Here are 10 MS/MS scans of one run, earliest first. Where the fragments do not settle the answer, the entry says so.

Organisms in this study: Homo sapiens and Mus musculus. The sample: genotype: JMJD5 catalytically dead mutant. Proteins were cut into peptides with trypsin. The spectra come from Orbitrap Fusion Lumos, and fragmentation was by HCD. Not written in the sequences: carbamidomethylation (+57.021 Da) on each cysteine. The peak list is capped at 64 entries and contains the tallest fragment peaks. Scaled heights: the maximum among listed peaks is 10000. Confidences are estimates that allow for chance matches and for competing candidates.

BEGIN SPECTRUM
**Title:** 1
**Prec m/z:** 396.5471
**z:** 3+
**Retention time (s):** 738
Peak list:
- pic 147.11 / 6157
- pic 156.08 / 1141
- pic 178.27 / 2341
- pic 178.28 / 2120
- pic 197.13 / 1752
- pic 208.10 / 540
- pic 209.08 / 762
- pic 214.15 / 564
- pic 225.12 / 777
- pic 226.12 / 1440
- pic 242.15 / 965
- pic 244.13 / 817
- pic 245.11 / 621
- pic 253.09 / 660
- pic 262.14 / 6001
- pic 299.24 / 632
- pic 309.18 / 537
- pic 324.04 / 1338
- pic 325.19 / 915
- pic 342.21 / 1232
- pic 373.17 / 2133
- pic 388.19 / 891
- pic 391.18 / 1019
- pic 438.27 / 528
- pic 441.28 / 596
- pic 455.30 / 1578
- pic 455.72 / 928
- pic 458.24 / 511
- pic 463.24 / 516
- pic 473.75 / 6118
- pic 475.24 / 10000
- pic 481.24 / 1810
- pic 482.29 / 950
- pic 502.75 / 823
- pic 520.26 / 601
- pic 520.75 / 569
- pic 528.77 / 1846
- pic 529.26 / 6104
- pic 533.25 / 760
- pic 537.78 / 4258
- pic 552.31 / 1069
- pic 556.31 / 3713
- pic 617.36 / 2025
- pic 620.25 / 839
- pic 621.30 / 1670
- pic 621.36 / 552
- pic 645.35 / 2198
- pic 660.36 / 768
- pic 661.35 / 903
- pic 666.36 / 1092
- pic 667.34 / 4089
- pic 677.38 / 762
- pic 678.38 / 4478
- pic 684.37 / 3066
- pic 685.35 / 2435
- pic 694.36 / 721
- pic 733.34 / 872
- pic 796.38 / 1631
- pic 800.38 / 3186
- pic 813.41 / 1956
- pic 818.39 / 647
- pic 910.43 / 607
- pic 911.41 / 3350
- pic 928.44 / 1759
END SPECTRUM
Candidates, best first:
1. LQGK(me2)INDEDK: 90%
Peak assignments: 147.11 is y(1)+ | 214.15 is a(2)+ | 225.12 is b(2)-NH3+ | 242.15 is b(2)+ | 244.13 is y(2)-H2O+ | 245.11 is y(2)-NH3+ | 262.14 is y(2)+ | 342.21 is int(QGK(me2)) | 373.17 is y(3)-H2O+ | 391.18 is y(3)+ | 438.27 is b(4)-NH3+ | 441.28 is int(GK(me2)IN) | 455.30 is b(4)+ | 473.75 is y(8)++ | 528.77 is y(9)-H2O++ | 529.26 is y(9)-NH3++ | 537.78 is y(9)++ | 620.25 is y(5)+ | 733.34 is y(6)+

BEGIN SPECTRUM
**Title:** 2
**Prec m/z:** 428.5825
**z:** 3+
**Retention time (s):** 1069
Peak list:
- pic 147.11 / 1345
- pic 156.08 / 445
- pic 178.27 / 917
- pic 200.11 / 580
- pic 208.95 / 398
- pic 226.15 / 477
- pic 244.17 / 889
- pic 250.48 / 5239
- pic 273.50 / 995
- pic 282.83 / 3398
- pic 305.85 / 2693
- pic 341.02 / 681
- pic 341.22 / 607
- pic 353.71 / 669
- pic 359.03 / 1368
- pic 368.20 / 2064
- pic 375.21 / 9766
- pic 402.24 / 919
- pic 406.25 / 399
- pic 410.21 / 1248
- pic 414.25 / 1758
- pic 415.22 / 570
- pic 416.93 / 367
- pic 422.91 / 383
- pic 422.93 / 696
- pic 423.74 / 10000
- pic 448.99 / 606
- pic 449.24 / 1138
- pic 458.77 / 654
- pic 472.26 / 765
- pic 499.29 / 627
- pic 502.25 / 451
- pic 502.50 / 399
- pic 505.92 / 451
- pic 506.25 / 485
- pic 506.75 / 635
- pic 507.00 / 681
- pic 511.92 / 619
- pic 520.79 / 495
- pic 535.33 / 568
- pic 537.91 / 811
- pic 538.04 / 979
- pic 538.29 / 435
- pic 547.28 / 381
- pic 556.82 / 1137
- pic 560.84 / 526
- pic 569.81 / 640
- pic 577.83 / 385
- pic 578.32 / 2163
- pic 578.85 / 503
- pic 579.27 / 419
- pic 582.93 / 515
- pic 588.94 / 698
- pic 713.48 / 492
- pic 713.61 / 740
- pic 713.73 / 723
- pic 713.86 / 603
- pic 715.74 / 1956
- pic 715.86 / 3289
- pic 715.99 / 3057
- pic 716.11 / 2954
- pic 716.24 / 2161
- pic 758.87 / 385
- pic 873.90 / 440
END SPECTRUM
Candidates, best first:
1. (carb)-RPAPQRPPPPK: 80%
2. none of these: 20%
Peak assignments: 147.11 is y(1)+ | 200.11 is b(1)+ | 226.15 is y(2)-H2O+ | 244.17 is y(2)+ | 341.22 is y(3)+ | 368.20 is b(3)+ | 375.21 is b(6)++ | 415.22 is b(7)-NH3++ | 422.91 is p-NH3+++ | 423.74 is b(7)++ | 458.77 is y(8)++ | 472.26 is b(8)++ | 520.79 is b(9)++ | 535.33 is y(5)+

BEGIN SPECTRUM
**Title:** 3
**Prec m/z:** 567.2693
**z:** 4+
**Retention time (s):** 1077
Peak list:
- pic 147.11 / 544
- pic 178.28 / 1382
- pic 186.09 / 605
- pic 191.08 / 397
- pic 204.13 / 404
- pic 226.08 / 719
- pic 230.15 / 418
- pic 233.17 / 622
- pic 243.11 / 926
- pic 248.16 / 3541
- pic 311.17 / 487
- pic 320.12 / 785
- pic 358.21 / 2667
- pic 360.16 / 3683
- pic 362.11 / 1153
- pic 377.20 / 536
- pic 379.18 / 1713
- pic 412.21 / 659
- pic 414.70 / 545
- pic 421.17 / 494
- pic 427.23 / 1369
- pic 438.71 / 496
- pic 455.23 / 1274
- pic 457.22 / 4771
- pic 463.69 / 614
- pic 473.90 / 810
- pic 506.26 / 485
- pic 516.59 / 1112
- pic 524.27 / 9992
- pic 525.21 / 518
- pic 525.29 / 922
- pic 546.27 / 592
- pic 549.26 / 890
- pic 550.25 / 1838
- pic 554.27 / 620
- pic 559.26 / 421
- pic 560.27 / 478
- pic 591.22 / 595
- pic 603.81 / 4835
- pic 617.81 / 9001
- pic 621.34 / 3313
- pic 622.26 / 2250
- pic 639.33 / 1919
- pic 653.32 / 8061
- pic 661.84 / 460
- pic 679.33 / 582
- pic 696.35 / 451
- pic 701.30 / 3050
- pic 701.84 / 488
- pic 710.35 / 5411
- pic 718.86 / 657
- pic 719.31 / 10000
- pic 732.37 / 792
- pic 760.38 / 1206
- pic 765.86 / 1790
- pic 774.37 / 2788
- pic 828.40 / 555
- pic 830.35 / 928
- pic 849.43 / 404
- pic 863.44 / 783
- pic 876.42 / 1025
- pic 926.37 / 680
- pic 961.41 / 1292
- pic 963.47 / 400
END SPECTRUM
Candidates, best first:
1. NRADHRSSPNVANQPPS(ph)PGGK: 98%
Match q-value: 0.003
Peak assignments: 147.11 is y(1)+ | 186.09 is int(AN) | 204.13 is y(2)+ | 243.11 is int(NQ) | 311.17 is y(7)-H3PO4++ | 358.21 is y(4)+ | 360.16 is y(7)++ | 362.11 is int(PPS(ph)) | 379.18 is b(10)+++ | 412.21 is b(11)+++ | 427.23 is y(5)-H3PO4+ | 457.22 is b(4)+ | 473.90 is b(13)+++ | 516.59 is b(14)+++ | 525.21 is y(5)+ | 617.81 is b(11)++ | 621.34 is y(7)-H3PO4+ | 622.26 is y(6)+ | 653.32 is b(12)++ | 701.30 is y(7)-H2O+ | 701.84 is b(13)-NH3++ | 710.35 is b(13)++ | 719.31 is y(7)+ | 732.37 is b(6)-H2O+ | 765.86 is b(14)-NH3++ | 774.37 is b(14)++ | 830.35 is y(8)-NH3+ | 863.44 is y(9)-H3PO4+ | 961.41 is y(9)+

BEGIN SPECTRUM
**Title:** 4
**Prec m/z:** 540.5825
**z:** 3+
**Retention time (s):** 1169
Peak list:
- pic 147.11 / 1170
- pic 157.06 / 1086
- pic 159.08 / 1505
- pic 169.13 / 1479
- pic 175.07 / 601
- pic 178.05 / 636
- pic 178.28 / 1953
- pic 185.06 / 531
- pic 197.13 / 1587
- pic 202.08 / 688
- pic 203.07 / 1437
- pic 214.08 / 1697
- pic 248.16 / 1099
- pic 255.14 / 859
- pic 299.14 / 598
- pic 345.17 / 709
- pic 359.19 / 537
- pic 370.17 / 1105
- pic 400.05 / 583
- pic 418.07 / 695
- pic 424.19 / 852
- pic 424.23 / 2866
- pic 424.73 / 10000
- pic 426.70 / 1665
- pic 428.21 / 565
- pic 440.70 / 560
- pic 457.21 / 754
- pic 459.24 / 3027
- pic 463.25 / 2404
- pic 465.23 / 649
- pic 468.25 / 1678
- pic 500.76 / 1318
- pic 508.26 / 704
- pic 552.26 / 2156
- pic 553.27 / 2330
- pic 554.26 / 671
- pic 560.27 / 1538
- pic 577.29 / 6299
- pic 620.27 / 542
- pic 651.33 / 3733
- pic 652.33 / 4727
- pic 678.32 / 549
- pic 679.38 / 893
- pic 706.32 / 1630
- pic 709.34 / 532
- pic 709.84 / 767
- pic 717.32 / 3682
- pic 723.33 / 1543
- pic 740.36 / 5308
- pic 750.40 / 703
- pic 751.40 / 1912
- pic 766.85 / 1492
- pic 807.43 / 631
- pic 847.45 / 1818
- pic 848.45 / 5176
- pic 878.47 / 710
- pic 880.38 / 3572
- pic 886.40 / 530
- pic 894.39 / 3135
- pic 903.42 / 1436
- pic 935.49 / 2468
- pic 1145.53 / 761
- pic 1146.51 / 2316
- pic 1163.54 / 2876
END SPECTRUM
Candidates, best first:
1. SDS(-h2o)GKPYYYNSQTK: 85%
2. none of these: 15%
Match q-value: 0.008
Peak assignments: 147.11 is y(1)+ | 175.07 is a(2)+ | 185.06 is b(2)-H2O+ | 203.07 is b(2)+ | 248.16 is y(2)+ | 255.14 is int(S(-h2o)GK) | 359.19 is y(3)-NH3+ | 370.17 is int(DS(-h2o)GK) | 424.19 is int(PYY) | 440.70 is b(8)++ | 457.21 is b(5)+ | 463.25 is y(4)+ | 554.26 is b(6)+ | 560.27 is y(5)-NH3+ | 577.29 is y(5)+ | 709.34 is y(12)++ | 717.32 is b(7)+ | 723.33 is y(6)-NH3+ | 740.36 is y(6)+ | 766.85 is y(13)++ | 880.38 is b(8)+ | 886.40 is y(7)-NH3+ | 903.42 is y(7)+ | 1145.53 is y(9)-H2O+ | 1146.51 is y(9)-NH3+ | 1163.54 is y(9)+

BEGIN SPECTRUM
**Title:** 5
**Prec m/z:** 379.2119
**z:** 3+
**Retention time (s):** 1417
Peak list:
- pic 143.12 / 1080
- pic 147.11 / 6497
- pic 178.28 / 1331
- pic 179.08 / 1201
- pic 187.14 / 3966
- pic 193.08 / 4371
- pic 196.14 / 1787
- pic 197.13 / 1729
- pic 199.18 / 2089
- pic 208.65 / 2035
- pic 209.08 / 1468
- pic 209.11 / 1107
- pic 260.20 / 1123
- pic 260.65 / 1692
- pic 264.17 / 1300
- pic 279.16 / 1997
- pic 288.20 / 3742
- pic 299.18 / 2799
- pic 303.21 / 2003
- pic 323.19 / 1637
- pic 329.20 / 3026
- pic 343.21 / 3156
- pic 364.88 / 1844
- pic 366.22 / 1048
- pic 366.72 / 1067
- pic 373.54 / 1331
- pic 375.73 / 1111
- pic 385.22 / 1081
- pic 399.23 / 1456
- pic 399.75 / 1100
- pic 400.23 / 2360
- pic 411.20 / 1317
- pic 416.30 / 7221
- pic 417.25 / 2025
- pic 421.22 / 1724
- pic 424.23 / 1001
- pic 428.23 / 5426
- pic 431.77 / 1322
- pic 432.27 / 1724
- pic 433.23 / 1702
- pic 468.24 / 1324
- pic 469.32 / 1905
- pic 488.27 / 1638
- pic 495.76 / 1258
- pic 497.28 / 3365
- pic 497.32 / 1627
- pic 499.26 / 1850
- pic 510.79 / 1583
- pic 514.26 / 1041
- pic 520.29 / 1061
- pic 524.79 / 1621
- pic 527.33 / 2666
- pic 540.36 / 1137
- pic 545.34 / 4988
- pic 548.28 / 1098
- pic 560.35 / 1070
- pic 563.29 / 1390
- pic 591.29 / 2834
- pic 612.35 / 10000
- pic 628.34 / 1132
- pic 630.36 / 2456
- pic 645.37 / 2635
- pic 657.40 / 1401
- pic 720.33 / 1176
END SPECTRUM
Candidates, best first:
1. (carb)-VREYELRK: 85%
2. none of these: 15%
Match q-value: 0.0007 | Organism: Homo sapiens
Peak assignments: 147.11 is y(1)+ | 208.65 is y(3)++ | 264.17 is y(4)-H2O++ | 299.18 is b(2)+ | 303.21 is y(2)+ | 373.54 is p-NH3+++ | 399.23 is int(ELR) | 400.23 is a(3)+ | 411.20 is b(3)-NH3+ | 416.30 is y(3)+ | 428.23 is b(3)+ | 488.27 is y(7)-H2O++ | 497.28 is y(7)++ | 527.33 is y(4)-H2O+ | 545.34 is y(4)+ | 563.29 is a(4)+ | 591.29 is b(4)+ | 720.33 is b(5)+

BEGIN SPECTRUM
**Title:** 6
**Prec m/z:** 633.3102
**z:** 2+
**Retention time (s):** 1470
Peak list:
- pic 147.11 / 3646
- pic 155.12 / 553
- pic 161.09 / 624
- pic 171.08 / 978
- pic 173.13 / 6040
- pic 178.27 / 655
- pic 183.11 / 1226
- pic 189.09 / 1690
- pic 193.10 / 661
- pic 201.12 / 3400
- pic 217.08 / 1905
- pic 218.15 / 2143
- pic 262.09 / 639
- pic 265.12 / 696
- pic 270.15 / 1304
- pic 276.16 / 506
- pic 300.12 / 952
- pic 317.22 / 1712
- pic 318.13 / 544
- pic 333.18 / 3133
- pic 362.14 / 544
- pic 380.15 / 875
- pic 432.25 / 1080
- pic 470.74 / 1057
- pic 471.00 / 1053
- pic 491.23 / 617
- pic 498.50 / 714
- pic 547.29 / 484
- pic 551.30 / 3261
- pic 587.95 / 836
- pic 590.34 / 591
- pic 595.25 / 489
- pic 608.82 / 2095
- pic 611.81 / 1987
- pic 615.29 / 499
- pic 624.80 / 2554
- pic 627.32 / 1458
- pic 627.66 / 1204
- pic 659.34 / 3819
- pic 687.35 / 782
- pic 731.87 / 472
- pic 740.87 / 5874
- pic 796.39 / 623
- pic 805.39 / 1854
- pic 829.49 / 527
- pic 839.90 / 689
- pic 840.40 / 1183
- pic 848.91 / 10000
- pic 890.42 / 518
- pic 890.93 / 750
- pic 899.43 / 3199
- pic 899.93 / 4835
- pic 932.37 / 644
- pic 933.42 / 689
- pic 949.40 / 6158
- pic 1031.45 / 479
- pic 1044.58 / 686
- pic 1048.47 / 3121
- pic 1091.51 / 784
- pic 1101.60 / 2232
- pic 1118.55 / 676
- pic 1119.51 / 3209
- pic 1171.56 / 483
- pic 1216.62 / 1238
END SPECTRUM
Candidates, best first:
1. (carb)-EQFRETDVAK: 80%
2. none of these: 20%
Peak assignments: 147.11 is y(1)+ | 201.12 is y(2)-NH3+ | 218.15 is y(2)+ | 317.22 is y(3)+ | 432.25 is y(4)+ | 547.29 is y(9)++ | 624.80 is p-NH3++ | 932.37 is b(7)-NH3+ | 949.40 is b(7)+ | 1031.45 is b(8)-NH3+ | 1048.47 is b(8)+ | 1091.51 is a(9)+ | 1119.51 is b(9)+

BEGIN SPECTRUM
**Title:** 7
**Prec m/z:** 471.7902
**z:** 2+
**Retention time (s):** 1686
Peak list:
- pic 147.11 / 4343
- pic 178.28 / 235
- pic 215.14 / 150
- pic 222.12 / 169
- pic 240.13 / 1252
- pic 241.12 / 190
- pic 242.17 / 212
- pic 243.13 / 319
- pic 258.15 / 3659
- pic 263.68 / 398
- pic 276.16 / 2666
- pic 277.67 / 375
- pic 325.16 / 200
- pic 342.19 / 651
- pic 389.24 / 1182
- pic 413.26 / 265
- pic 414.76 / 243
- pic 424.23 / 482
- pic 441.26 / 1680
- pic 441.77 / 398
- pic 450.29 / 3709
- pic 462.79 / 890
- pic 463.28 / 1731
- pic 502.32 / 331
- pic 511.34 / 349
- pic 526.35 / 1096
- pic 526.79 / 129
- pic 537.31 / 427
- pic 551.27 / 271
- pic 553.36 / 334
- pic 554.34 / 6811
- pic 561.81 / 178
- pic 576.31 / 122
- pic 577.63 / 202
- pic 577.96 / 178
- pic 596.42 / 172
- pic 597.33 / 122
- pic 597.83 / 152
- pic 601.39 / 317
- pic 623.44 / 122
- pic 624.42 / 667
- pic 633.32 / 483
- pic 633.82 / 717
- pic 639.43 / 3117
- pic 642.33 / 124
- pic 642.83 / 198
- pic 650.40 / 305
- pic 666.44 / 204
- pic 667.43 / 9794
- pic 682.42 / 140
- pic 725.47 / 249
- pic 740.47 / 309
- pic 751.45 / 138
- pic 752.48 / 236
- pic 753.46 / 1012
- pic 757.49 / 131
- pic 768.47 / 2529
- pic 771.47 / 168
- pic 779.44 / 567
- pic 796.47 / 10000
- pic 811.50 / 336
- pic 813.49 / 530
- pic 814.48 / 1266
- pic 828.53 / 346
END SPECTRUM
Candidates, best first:
1. (carb)-AARVIIEK: 90%
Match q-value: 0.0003
Peak assignments: 147.11 is y(1)+ | 215.14 is int(IE-CO) | 243.13 is int(IE) | 258.15 is y(2)-H2O+ | 276.16 is y(2)+ | 277.67 is b(5)++ | 325.16 is b(3)-NH3+ | 342.19 is b(3)+ | 389.24 is y(3)+ | 413.26 is a(4)+ | 424.23 is b(4)-NH3+ | 441.26 is b(4)+ | 462.79 is p-H2O++ | 463.28 is p-NH3++ | 502.32 is y(4)+ | 526.35 is a(5)+ | 537.31 is b(5)-NH3+ | 554.34 is b(5)+ | 601.39 is y(5)+ | 639.43 is a(6)+ | 650.40 is b(6)-NH3+ | 667.43 is b(6)+ | 740.47 is y(6)-NH3+ | 757.49 is y(6)+ | 768.47 is a(7)+ | 779.44 is b(7)-NH3+ | 796.47 is b(7)+ | 811.50 is y(7)-NH3+ | 828.53 is y(7)+

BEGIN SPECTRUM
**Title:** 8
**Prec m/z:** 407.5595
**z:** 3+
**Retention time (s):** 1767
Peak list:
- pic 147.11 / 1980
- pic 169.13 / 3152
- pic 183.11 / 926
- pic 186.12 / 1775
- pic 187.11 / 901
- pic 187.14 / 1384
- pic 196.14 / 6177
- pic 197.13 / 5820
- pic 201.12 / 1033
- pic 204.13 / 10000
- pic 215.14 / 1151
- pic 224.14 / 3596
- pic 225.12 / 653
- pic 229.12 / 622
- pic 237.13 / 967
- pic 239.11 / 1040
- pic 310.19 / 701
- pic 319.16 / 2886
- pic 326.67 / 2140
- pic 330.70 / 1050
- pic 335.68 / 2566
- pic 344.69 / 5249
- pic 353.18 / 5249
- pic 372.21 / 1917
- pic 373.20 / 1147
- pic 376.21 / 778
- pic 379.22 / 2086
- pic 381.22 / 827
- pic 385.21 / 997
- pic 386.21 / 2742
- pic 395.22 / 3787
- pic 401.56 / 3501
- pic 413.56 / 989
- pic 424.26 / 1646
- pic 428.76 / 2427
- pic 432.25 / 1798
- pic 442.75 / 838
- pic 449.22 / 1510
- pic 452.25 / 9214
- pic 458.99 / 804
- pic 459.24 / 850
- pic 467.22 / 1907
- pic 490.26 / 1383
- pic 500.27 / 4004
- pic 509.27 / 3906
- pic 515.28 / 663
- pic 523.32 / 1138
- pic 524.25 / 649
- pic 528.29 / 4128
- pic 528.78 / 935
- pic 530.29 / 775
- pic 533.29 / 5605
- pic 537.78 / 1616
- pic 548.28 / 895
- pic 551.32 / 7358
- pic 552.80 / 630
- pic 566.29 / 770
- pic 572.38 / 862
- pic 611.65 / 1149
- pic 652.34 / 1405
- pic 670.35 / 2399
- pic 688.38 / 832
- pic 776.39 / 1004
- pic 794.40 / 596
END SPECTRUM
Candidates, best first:
1. QLE(-h2o)VVHTLDGK: 90%
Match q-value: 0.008
Peak assignments: 147.11 is y(1)+ | 186.12 is y(2)-H2O+ | 187.11 is y(2)-NH3+ | 187.14 is int(TL-CO) | 197.13 is int(TL-H2O) | 201.12 is int(LD-CO) | 204.13 is y(2)+ | 215.14 is int(TL) | 224.14 is b(2)-H2O+ | 225.12 is b(2)-NH3+ | 229.12 is int(LD) | 237.13 is int(VH) | 239.11 is int(HT) | 319.16 is y(3)+ | 326.67 is y(6)-H2O++ | 335.68 is y(6)++ | 344.69 is b(6)++ | 353.18 is b(3)+ | 376.21 is y(7)-H2O++ | 385.21 is y(7)++ | 386.21 is b(7)-H2O++ | 395.22 is b(7)++ | 401.56 is p-H2O+++ | 424.26 is a(4)+ | 432.25 is y(4)+ | 442.75 is b(8)-H2O++ | 452.25 is b(4)+ | 467.22 is int(HTLD) | 490.26 is y(9)++ | 500.27 is b(9)-H2O++ | 509.27 is b(9)++ | 515.28 is y(5)-H2O+ | 523.32 is a(5)+ | 528.78 is b(10)-H2O++ | 533.29 is y(5)+ | 537.78 is b(10)++ | 551.32 is b(5)+ | 652.34 is y(6)-H2O+ | 670.35 is y(6)+ | 688.38 is b(6)+

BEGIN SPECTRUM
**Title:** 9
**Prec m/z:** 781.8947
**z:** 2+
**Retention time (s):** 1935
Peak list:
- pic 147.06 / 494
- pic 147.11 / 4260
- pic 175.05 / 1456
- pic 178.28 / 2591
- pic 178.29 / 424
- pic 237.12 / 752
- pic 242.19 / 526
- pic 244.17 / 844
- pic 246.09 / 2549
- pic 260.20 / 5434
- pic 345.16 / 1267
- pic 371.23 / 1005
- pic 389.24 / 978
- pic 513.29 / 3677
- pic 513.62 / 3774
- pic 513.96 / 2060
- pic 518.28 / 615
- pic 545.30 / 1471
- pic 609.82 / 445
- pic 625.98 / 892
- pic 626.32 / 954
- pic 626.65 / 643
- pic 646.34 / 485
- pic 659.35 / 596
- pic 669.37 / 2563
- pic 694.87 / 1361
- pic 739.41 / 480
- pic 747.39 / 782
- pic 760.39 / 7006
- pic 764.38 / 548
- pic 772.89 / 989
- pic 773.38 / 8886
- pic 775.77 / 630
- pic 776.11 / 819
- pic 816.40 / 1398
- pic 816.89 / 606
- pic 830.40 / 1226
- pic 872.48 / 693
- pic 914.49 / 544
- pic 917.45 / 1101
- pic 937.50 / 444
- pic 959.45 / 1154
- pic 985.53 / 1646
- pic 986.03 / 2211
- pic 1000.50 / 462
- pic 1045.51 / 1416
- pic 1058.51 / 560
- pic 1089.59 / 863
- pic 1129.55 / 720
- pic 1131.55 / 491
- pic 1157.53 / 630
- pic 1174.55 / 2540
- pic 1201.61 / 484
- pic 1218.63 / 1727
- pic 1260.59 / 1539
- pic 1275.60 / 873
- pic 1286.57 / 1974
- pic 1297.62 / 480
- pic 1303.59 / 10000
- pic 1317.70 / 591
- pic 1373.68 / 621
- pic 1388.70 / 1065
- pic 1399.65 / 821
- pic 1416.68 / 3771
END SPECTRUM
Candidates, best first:
1. (carb)-MAVESRVTQEEIK: 90%
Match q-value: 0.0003
Peak assignments: 147.06 is a(1)+ | 147.11 is y(1)+ | 175.05 is b(1)+ | 242.19 is y(2)-H2O+ | 246.09 is b(2)+ | 260.20 is y(2)+ | 345.16 is b(3)+ | 371.23 is y(3)-H2O+ | 389.24 is y(3)+ | 518.28 is y(4)+ | 545.30 is y(9)++ | 609.82 is y(10)++ | 646.34 is y(5)+ | 659.35 is y(11)++ | 694.87 is y(12)++ | 747.39 is y(6)+ | 772.89 is p-H2O++ | 773.38 is p-NH3++ | 816.40 is b(7)+ | 917.45 is b(8)+ | 985.53 is y(8)-NH3+ | 1045.51 is b(9)+ | 1089.59 is y(9)+ | 1157.53 is b(10)-NH3+ | 1174.55 is b(10)+ | 1201.61 is y(10)-NH3+ | 1218.63 is y(10)+ | 1275.60 is a(11)+ | 1286.57 is b(11)-NH3+ | 1303.59 is b(11)+ | 1317.70 is y(11)+ | 1399.65 is b(12)-NH3+ | 1416.68 is b(12)+

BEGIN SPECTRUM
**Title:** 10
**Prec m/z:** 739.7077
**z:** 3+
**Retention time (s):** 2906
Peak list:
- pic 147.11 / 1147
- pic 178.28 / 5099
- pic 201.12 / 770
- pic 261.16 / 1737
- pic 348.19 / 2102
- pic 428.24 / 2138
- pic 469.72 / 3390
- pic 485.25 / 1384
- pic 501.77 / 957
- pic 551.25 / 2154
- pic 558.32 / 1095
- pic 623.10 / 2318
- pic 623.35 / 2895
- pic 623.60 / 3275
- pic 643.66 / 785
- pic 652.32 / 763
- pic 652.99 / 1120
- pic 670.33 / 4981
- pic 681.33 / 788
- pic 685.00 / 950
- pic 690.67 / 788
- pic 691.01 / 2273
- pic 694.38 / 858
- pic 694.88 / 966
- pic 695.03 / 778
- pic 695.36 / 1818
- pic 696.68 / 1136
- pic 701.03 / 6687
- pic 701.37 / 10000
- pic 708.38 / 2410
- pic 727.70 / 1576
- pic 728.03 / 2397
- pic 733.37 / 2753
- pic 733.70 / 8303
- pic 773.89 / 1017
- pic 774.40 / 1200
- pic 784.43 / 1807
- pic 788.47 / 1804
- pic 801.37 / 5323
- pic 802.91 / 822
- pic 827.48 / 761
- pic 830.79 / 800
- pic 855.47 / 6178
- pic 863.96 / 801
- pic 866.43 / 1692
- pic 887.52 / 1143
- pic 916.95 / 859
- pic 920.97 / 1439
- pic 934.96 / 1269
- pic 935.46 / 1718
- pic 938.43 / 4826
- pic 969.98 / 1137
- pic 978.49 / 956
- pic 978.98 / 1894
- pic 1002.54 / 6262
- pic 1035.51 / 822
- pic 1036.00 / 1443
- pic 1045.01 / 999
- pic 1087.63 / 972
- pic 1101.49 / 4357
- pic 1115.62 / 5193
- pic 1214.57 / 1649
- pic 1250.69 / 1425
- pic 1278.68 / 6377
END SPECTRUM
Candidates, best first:
1. DLRATLNAFLYHMGQHSNK at M+1: 99%
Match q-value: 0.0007 | Organism: Homo sapiens
Peak assignments: 147.11 is y(1)+ | 201.12 is a(2)+ | 261.16 is y(2)+ | 348.19 is y(3)+ | 428.24 is b(8)++ | 469.72 is y(8)++ | 485.25 is y(4)+ | 501.77 is b(9)++ | 551.25 is y(9)++ | 558.32 is b(10)++ | 652.32 is y(6)-H2O+ | 670.33 is y(6)+ | 701.03 is y(18)+++ | 701.37 is y(18)+++ isotope | 708.38 is b(12)++ | 733.37 is p-H2O+++ | 733.70 is p-NH3+++ | 773.89 is b(13)++ | 774.40 is b(13)++ isotope | 784.43 is b(7)+ | 801.37 is y(7)+ | 827.48 is a(8)+ | 855.47 is b(8)+ | 866.43 is b(15)++ | 934.96 is b(16)++ | 935.46 is b(16)++ isotope | 938.43 is y(8)+ | 978.49 is b(17)++ | 978.98 is b(17)++ isotope | 1002.54 is b(9)+ | 1035.51 is b(18)++ | 1036.00 is b(18)++ isotope | 1087.63 is a(10)+ | 1101.49 is y(9)+ | 1115.62 is b(10)+ | 1214.57 is y(10)+ | 1250.69 is a(11)+ | 1278.68 is b(11)+